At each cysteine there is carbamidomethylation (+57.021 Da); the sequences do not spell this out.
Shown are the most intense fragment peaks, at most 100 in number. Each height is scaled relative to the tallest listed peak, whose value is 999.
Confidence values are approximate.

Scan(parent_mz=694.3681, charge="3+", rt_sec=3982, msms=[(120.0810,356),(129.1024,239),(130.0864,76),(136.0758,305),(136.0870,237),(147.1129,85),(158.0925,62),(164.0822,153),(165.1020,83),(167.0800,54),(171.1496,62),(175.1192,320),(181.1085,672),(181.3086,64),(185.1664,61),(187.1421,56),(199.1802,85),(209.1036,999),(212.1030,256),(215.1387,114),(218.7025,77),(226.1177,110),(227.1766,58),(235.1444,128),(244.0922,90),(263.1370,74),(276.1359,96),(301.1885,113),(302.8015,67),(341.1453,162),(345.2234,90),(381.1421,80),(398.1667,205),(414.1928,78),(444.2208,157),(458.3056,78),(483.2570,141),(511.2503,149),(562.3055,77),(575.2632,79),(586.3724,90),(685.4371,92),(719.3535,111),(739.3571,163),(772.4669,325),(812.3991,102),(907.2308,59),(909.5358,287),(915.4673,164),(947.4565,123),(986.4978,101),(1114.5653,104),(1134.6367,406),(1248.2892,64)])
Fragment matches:
y1-NH3: 158.0925
y1: 175.1192
a2: 181.1085
int(LI-CO): 199.1802
b2: 209.1036
int(PN): 212.1030
int(PQ): 226.1177
int(LI): 227.1766
int(NE): 244.0922
int(PNE): 341.1453
y3: 345.2234
int(PNEG): 398.1667
y4: 458.3056
int(PNEGL): 511.2503
y5: 586.3724
y6: 685.4371
b7: 719.3535
b14-H2O++: 739.3571
y7: 772.4669
b15++: 812.3991
y8: 909.5358
b9: 947.4565
y10: 1134.6367
Peptide matches:
- HAPNEGLIDPQHSVQIGIR (near certain)
Formula: C90H145N29O28; Precursor mass error: +0.5 ppm; Backbone bonds with an ion: 10 of 18; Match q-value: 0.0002; Protein: Agmatinase (speB, B4F1A3); Protein's organism: Proteus mirabilis; Precursor neutral mass: 2080.082 Da; Order not fixed by the main ion series: H1-A2, P3-L7, I8-D9, P10-Q11, G17-I18

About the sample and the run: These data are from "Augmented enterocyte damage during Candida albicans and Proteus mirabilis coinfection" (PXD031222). Organisms in this study: Candida albicans and Proteus mirabilis HI4320. Recorded for this sample: strain: HI4320; medium: KBM cell culture medium; treatment: none (unconditioned medium); time: 5 h. Peptides were produced with trypsin as the protease. The peptides were measured on Q Exactive HF.